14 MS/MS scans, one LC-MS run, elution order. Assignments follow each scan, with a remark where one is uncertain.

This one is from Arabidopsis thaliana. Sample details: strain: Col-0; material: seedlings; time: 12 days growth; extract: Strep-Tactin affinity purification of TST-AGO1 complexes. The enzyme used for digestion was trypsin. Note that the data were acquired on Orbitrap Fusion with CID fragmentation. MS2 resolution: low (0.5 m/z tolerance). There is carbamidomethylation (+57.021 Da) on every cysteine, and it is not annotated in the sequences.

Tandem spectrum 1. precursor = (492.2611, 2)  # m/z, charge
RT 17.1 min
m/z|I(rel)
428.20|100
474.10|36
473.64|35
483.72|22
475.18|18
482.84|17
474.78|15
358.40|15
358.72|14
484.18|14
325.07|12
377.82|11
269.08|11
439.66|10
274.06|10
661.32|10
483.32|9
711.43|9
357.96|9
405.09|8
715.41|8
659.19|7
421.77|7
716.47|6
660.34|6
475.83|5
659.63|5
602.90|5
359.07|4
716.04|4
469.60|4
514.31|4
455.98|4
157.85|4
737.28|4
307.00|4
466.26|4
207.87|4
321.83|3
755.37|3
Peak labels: nothing assigned
Ranking: no reliable match

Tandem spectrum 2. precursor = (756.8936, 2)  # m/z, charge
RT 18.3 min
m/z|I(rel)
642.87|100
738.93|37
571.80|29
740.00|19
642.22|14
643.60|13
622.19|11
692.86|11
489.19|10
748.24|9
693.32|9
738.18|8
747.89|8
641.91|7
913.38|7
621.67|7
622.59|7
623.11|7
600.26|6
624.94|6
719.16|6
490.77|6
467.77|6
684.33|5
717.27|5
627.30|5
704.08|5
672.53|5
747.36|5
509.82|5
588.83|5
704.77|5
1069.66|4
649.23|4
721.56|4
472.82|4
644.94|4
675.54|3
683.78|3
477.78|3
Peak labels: 571.80: y10++, 692.86: y12++, 1069.66: b9
Ranking:
#1 KLENDQNARPAEK (0.70)

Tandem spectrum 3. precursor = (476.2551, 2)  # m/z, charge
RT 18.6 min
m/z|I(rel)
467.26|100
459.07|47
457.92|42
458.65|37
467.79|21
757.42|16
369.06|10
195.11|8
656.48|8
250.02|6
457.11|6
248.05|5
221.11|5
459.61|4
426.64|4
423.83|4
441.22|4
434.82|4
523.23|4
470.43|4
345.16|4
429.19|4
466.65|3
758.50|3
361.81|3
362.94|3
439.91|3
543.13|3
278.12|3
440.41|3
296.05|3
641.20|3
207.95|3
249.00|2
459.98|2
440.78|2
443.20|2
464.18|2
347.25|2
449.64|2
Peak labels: 195.11: b2, 278.12: b3-H2O, 296.05: b3, 429.19: y4, 467.26: p-H2O++, 523.23: b5, 757.42: y7, 758.50: y7 isotope
Ranking:
#1 GHTLNPGQK (0.55)

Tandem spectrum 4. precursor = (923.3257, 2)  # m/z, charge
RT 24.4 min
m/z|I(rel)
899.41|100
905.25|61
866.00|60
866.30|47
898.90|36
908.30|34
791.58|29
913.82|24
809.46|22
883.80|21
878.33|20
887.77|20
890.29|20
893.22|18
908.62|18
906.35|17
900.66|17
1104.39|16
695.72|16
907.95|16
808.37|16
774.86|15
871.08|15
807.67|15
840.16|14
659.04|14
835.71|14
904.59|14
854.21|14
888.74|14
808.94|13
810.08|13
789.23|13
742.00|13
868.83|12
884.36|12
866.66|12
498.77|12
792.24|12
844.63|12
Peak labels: nothing assigned
Ranking: unassigned

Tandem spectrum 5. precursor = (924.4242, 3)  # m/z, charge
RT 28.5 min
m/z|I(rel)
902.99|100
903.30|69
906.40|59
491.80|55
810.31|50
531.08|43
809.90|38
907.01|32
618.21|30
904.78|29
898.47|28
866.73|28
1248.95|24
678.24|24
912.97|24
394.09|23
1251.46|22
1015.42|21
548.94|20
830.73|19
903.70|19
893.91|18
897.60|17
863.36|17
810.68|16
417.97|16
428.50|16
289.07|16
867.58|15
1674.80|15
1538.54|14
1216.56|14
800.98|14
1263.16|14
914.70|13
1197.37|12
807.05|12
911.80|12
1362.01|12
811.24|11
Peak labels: 491.80: b9++, 678.24: y6, 866.73: b24+++, 1248.95: b23++, 1251.46: y23++
Ranking:
#1 IRPAGSREDM[Oxidation]TFGAEESKDESGETR (0.90)
Calculated monoisotopic mass: 2770.2464 Da | Intensity explained: 15%

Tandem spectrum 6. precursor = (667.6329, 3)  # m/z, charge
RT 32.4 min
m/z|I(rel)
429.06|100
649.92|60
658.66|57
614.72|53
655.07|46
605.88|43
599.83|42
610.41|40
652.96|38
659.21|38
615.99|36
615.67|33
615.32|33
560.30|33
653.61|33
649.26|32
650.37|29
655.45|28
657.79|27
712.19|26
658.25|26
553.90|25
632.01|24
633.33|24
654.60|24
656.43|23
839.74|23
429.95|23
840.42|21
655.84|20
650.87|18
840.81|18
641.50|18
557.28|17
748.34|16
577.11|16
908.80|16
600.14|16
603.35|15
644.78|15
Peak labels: nothing assigned
Ranking: unidentified

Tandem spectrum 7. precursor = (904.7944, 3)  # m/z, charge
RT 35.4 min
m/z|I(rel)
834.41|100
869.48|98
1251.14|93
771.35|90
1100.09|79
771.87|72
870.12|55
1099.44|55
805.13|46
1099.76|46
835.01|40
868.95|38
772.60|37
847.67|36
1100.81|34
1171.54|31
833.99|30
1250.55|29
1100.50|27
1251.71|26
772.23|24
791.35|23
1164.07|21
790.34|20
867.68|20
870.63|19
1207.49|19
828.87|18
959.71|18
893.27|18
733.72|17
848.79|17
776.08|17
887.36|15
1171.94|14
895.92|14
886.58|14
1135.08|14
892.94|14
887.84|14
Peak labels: 771.35: y14++, 805.13: y23+++, 828.87: y15++, 834.41: y24+++, 893.27: y16++, 959.71: y8, 1099.44: y20++, 1135.08: y21++, 1164.07: y22++, 1171.54: b12, 1207.49: y23++, 1250.55: y24++
Ranking:
#1 IVSSGAPQTSKDGPTGRNPVEFSQPR (0.90)
Calculated monoisotopic mass: 2711.3627 Da | Intensity explained: 32%

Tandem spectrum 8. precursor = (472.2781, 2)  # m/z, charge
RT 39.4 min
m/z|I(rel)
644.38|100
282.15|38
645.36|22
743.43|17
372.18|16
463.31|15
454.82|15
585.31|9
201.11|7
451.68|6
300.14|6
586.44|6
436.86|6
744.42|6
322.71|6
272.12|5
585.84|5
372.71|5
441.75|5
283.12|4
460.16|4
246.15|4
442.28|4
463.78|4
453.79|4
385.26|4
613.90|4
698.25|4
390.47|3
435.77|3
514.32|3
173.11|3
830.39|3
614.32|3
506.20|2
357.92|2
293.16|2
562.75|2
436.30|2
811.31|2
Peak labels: 173.11: a2, 201.11: b2, 246.15: y2, 272.12: a3, 282.15: b3-H2O, 300.14: b3, 322.71: y6++, 372.18: y7++, 463.31: p-H2O++, 644.38: y6, 645.36: y6 isotope, 698.25: b7, 743.43: y7, 744.42: y7 isotope, 830.39: y8
Ranking:
#1 LSVPVSDVK (0.75)

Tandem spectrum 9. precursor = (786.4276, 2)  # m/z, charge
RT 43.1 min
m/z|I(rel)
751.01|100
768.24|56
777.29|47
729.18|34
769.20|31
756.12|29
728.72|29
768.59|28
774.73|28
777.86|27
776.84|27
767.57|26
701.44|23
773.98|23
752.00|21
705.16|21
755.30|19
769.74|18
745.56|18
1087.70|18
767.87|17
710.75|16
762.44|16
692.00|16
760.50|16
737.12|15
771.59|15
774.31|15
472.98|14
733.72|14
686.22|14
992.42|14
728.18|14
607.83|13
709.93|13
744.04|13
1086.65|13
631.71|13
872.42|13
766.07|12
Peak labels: nothing assigned
Ranking: unassigned

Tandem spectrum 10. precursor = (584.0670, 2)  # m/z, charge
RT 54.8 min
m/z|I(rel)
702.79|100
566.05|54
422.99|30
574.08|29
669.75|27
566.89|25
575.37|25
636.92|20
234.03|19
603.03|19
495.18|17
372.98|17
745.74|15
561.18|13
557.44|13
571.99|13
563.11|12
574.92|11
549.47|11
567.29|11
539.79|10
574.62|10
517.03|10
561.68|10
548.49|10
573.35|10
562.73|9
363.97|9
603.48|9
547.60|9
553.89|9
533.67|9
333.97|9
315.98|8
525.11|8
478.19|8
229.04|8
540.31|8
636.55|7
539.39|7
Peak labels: nothing assigned
Ranking: unassigned

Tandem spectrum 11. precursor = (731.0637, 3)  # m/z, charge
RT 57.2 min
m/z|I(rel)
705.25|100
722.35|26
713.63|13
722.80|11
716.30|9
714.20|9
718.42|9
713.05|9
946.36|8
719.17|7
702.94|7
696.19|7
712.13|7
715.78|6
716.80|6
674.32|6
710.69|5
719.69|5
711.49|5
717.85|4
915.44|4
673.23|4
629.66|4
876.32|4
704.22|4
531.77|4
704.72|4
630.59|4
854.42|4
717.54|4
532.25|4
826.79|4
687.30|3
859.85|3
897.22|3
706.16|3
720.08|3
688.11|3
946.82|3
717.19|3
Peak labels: 854.42: b8, 915.44: y9
Ranking:
#1 ARVVDIAEHALTIEVTGDPGK (0.70)

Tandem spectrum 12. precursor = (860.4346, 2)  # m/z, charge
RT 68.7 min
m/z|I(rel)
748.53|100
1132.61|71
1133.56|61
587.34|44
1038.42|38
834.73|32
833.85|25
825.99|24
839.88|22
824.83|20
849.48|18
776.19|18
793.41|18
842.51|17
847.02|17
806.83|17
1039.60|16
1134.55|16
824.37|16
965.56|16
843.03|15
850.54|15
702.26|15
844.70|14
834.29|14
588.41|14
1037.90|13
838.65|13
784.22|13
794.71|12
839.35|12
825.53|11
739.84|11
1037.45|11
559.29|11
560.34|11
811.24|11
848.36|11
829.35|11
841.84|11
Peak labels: 748.53: y13++, 793.41: b7-H2O, 811.24: b7, 1038.42: y9
Ranking:
#1 [Gln->pyro-Glu]-QLPCSLEDLYKGVSK (0.90)
Calculated monoisotopic mass: 1718.8549 Da | Intensity explained: 20%

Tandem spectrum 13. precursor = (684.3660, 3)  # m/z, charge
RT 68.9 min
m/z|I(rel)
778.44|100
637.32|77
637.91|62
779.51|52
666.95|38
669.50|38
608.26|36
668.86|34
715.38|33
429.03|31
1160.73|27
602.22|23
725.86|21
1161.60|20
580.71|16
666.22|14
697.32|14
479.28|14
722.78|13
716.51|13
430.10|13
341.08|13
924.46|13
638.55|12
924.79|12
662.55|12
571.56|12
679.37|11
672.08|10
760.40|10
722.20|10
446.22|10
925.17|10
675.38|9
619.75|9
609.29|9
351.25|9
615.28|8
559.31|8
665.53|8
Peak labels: nothing assigned
Ranking: unidentified

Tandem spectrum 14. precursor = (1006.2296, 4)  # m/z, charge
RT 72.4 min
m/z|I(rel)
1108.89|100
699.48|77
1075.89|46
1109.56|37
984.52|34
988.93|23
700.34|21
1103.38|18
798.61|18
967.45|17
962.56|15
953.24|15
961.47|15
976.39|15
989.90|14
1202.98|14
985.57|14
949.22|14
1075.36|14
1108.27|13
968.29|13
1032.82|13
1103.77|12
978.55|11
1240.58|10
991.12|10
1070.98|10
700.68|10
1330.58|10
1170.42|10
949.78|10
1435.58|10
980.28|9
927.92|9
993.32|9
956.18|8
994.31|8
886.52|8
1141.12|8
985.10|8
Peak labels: nothing assigned
Ranking: not identified